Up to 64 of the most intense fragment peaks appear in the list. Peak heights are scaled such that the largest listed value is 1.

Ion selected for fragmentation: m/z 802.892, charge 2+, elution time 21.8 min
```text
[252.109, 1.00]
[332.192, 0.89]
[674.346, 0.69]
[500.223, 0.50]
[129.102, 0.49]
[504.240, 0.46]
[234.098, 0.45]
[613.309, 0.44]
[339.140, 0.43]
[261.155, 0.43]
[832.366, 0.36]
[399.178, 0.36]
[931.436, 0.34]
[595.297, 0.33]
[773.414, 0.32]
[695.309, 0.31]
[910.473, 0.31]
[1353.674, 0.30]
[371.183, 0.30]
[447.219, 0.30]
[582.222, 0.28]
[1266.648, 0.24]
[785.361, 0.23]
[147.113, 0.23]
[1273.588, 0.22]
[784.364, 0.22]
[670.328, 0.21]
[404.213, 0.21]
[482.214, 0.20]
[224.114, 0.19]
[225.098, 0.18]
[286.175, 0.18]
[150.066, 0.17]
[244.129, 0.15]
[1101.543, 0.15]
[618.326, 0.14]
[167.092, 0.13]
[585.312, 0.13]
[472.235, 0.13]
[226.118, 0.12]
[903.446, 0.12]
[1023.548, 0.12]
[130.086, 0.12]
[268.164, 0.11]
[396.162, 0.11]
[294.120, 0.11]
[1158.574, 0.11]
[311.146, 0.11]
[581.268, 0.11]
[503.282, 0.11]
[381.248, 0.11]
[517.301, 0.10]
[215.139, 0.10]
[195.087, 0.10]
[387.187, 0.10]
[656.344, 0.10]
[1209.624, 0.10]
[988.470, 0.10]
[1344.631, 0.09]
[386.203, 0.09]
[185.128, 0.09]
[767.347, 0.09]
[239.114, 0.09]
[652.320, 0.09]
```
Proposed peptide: GGHSGGEIHVGLGN[Deamidated]ANK
Est. probability: 0.99
Elemental formula: C66H105N23O24
Intensity explained: 65%
Bond coverage: 12 of 16
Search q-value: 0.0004
Protein match: Cytosol non-specific dipeptidase (pepD, P15288)
What each peak is:
```text
[252.109, 1.00] "b3"
[332.192, 0.89] "y3"
[674.346, 0.69] "y7"
[500.223, 0.50] "n/a"
[129.102, 0.49] "y1-H2O"
[504.240, 0.46] "y5"
[234.098, 0.45] "b3-H2O"
[613.309, 0.44] "n/a"
[339.140, 0.43] "b4"
[261.155, 0.43] "y2"
[832.366, 0.36] "b9"
[399.178, 0.36] "n/a"
[931.436, 0.34] "b10"
[595.297, 0.33] "n/a"
[773.414, 0.32] "y8"
[695.309, 0.31] "b8"
[910.473, 0.31] "y9"
[1353.674, 0.30] "y14"
[371.183, 0.30] "n/a"
[447.219, 0.30] "y4"
[582.222, 0.28] "b7"
[1266.648, 0.24] "y13"
[785.361, 0.23] "n/a"
[147.113, 0.23] "y1"
[1273.588, 0.22] "b14"
[784.364, 0.22] "n/a"
[670.328, 0.21] "n/a"
[404.213, 0.21] "n/a"
[482.214, 0.20] "n/a"
[224.114, 0.19] "a3"
[225.098, 0.18] "int. HS"
[286.175, 0.18] "n/a"
[150.066, 0.17] "n/a"
[244.129, 0.15] "y2-NH3"
[1101.543, 0.15] "b12"
[618.326, 0.14] "n/a"
[167.092, 0.13] "int. GH-CO"
[585.312, 0.13] "n/a"
[472.235, 0.13] "n/a"
[226.118, 0.12] "n/a"
[903.446, 0.12] "a10"
[1023.548, 0.12] "y10"
[130.086, 0.12] "y1-NH3"
[268.164, 0.11] "n/a"
[396.162, 0.11] "b5"
[294.120, 0.11] "n/a"
[1158.574, 0.11] "b13"
[311.146, 0.11] "a4"
[581.268, 0.11] "n/a"
[503.282, 0.11] "n/a"
[381.248, 0.11] "n/a"
[517.301, 0.10] "n/a"
[215.139, 0.10] "n/a"
[195.087, 0.10] "int. GH"
[387.187, 0.10] "n/a"
[656.344, 0.10] "n/a"
[1209.624, 0.10] "y12"
[988.470, 0.10] "n/a"
[1344.631, 0.09] "b15"
[386.203, 0.09] "n/a"
[185.128, 0.09] "n/a"
[767.347, 0.09] "n/a"
[239.114, 0.09] "n/a"
[652.320, 0.09] "n/a"
```

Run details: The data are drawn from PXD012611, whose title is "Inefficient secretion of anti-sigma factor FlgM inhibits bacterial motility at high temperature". Species of origin: Escherichia coli. The sample: run type: fraction series; material: cells; pool: peptides of all growth temperatures (37°C and 42°C); extract: high pH reversed-phase peptide fraction. Proteins were cut into peptides with trypsin. The instrument was Q Exactive.